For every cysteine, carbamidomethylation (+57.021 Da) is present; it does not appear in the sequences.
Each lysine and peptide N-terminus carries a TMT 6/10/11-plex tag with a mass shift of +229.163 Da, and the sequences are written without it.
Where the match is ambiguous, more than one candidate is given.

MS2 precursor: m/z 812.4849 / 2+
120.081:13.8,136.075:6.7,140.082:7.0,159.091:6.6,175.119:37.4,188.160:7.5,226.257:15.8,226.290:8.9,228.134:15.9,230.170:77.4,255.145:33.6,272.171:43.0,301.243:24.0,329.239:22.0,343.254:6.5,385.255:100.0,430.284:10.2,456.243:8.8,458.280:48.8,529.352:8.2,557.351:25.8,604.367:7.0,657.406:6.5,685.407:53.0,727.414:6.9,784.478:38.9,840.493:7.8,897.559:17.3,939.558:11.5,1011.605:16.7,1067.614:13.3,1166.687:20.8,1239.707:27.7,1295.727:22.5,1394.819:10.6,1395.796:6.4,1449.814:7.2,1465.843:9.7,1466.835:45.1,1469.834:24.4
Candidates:
1) VEVQVLNIDIPR (99%)
Precursor error: -0.4 ppm | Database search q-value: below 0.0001 | Protein: S1 RNA-binding domain-containing protein 1 (SRBD1, Q8N5C6) | Protein positions: 973-984 | Organism: Homo sapiens | Precursor neutral mass: 1622.955 Da | Order not fixed by the main ion series: I8-D9
Annotated peaks: 385.255 is y3; 230.170 is tag ion; 685.407 is b4; 458.280 is b2; 272.171 is y2; 784.478 is b5; 175.119 is y1; 255.145 is y2-NH3; 1239.707 is b9; 557.351 is b3; 301.243 is a1; 1295.727 is y11; 329.239 is b1; 1166.687 is y10; 897.559 is b6; 1011.605 is b7; 228.134 is int. VQ; 1067.614 is y9; 939.558 is y8; 430.284 is a2; 456.243 is int. EVQV; 529.352 is a3; 840.493 is y7; 727.414 is y6

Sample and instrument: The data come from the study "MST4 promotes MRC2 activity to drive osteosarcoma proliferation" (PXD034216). This one is from Homo sapiens. The proteins had been digested by trypsin. For these measurements the instrument was Orbitrap Fusion and fragmentation was done by HCD.